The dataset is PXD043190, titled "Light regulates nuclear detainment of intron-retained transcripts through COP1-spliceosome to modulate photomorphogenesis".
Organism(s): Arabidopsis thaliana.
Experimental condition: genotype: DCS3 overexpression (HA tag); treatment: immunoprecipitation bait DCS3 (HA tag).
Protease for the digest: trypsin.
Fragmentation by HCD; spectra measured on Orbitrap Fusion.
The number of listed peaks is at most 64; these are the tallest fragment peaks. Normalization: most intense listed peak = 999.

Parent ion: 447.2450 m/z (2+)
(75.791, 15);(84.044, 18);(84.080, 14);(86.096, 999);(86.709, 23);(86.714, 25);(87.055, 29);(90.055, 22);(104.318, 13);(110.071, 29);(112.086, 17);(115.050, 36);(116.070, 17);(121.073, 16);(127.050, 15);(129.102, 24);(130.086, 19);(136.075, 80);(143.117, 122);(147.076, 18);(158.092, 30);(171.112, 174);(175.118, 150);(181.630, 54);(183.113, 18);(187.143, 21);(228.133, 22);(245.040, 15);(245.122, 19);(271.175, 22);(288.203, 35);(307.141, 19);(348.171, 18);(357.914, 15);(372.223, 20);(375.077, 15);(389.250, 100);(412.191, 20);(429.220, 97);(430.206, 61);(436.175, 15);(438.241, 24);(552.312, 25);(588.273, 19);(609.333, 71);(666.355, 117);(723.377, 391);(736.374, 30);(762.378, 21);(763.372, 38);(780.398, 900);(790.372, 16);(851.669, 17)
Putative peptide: LGGGGYTIR, 99%
PTMs: none
Molecular formula: C39H64N12O12
Error: -1.4 ppm
Backbone bonds with an ion: 8 of 8
Observed mass: 892.475 Da
Order not fixed by the main ion series: none
Fragment matches:
| m/z | ion |
|---|---|
| 175.118 | y1 |
| 288.203 | y2 |
| 389.250 | y3 |
| 552.312 | y4 |
| 609.333 | y5 |
| 666.355 | y6 |
| 723.377 | y7 |
| 780.398 | y8 |
| 171.112 | b2 |
| 228.133 | b3 |
| 158.092 | y1-NH3 |
| 271.175 | y2-NH3 |
| 372.223 | y3-NH3 |
| 763.372 | y8-NH3 |
| 588.273 | b7-H2O |
| 143.117 | a2 |
| 438.241 | precursor-H2O²⁺ |
| 87.055 | int GG-CO |
| 115.050 | int GG |
| 86.096 | Imm-L/I |
| 112.086 | Imm-R-NH3 |
| 136.075 | Imm-Y |